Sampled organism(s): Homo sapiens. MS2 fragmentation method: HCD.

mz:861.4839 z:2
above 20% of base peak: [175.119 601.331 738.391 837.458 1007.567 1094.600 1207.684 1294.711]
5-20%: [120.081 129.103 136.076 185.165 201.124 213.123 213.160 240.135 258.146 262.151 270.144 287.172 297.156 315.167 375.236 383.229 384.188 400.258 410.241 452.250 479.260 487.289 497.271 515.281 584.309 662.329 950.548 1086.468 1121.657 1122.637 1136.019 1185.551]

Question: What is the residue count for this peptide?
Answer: Number of residues: 17.

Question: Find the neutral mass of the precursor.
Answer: Applying (m/z − 1.00728) × 2 yields 1720.953 Da.

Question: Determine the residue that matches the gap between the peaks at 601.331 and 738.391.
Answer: Delta = 137.060; match: histidine (H) (residue mass 137.059).

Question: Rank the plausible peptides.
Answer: LGSGLSLSGLVHPELSR (99%)

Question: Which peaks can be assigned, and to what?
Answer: 175.119 -> y1; 185.165 -> int LV-CO; 201.124 -> int LS; 213.160 -> int LV; 240.135 -> b3-H2O; 258.146 -> b3; 262.151 -> y2; 287.172 -> a4; 297.156 -> b4-H2O; 315.167 -> b4; 375.236 -> y3; 410.241 -> b5-H2O; 487.289 -> a6; 497.271 -> b6-H2O; 515.281 -> b6; 584.309 -> y5-NH3; 601.331 -> y5; 738.391 -> y6; 837.458 -> y7; 950.548 -> y8; 1007.567 -> y9; 1094.600 -> y10; 1207.684 -> y11; 1294.711 -> y12

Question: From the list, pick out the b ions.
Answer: b3, b4 and b6.

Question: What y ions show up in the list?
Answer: y1, y2, y3, y5, y6, y7, y8, y9, y10, y11 and y12.

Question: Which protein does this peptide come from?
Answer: Very long-chain specific acyl-CoA dehydrogenase, mitochondrial (ACADVL, P49748), residues 515 to 531.